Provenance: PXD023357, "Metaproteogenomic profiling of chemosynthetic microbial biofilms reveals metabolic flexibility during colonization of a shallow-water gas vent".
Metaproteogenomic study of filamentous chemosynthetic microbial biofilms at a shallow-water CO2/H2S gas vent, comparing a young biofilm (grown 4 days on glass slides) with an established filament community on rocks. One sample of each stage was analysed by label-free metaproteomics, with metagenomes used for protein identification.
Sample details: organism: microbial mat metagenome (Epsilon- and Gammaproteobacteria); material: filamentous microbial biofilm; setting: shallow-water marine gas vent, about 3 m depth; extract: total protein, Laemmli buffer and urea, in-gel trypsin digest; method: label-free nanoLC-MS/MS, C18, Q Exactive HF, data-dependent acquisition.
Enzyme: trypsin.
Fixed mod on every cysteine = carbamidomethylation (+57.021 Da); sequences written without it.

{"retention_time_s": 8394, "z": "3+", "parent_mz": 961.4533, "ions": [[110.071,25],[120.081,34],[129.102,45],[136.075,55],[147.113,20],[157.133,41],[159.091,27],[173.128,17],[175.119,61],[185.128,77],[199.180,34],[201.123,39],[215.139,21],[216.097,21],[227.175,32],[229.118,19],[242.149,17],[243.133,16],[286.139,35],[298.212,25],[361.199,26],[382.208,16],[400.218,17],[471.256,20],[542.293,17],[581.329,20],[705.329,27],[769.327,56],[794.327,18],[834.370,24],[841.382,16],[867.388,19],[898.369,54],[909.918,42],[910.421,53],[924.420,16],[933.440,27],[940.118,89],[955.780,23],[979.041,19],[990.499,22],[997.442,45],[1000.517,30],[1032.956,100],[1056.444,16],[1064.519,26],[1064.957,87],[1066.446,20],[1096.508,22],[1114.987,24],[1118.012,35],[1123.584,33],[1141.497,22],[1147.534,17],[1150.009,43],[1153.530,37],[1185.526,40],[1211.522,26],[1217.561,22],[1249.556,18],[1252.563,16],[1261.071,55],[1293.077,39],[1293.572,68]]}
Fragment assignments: no assignments
Candidates: none found
Precursor neutral mass: 2881.338 Da